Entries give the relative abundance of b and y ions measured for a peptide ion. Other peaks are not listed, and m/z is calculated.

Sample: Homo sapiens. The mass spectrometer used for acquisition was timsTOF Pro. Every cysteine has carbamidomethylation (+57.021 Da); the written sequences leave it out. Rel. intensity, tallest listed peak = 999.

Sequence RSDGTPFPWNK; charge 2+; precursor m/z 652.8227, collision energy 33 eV
- (261.156, 411) = y2
- (359.167, 418) = b3
- (447.235, 244) = y3
- (517.237, 301) = b5
- (544.288, 287) = y4
- (761.358, 999) = b7
- (858.410, 281) = b8
- (946.478, 194) = y8
- (1044.490, 207) = b9
- (1061.505, 217) = y9
- (1158.533, 154) = b10

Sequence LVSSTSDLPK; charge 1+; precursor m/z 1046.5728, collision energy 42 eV
- (660.356, 781) = y6
- (690.330, 999) = b7
- (747.388, 907) = y7
- (803.415, 494) = b8
- (900.467, 505) = b9

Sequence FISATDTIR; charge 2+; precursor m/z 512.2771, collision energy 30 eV
- (389.251, 371) = y3
- (504.278, 258) = y4
- (605.325, 206) = y5
- (635.304, 264) = b6
- (676.362, 76) = y6
- (763.394, 999) = y7
- (876.479, 120) = y8